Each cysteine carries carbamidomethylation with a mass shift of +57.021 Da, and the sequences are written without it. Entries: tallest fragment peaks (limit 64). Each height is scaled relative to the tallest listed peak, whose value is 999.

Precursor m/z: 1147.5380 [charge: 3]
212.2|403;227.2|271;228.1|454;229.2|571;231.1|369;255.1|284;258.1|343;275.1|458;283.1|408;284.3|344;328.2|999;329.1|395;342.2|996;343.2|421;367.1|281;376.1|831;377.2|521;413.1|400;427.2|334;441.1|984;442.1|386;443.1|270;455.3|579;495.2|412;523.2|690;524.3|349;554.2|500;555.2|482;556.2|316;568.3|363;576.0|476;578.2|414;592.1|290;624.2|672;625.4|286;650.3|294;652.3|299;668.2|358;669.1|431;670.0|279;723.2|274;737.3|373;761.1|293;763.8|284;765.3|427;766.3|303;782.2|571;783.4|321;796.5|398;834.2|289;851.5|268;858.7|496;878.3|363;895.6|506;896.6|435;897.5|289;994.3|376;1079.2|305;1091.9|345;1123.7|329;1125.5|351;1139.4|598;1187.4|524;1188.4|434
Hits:
1) LDVLINNIPGGAPDTFDNCNIEDM[+15.9949]TATFTQK	90%
Modified residues: oxidation on M24
Precursor mass error: +0.3 ppm
Protein: NADPH-dependent reductase BacG (bacG, P39644)
Location: 83-113
Protein's organism: Bacillus subtilis
Observed mass: 3439.592 Da
Fragment matches: 328.2 b(3); 441.1 b(4); 376.1 y(3); 523.2 y(4); 624.2 y(5); 229.2 b(2); 1187.4 y(10); 895.6 b(8); 554.2 b(5); 275.1 y(2); 1188.4 y(10) iso1; 796.5 y(7); 442.1 b(4) iso1; 668.2 b(6); 650.3 b(6)-H2O

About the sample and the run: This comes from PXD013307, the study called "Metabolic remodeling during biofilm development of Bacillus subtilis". Taxon: Bacillus subtilis subsp. subtilis NCIB 3610 = ATCC 6051 = DSM 10. Conditions of this sample: strain: NCIB 3610; material: pellicle biofilm cells; time: 32 h. The proteins were cleaved with trypsin. Fragmentation mode: HCD. Low-resolution MS/MS; allow 0.5 m/z on fragment masses.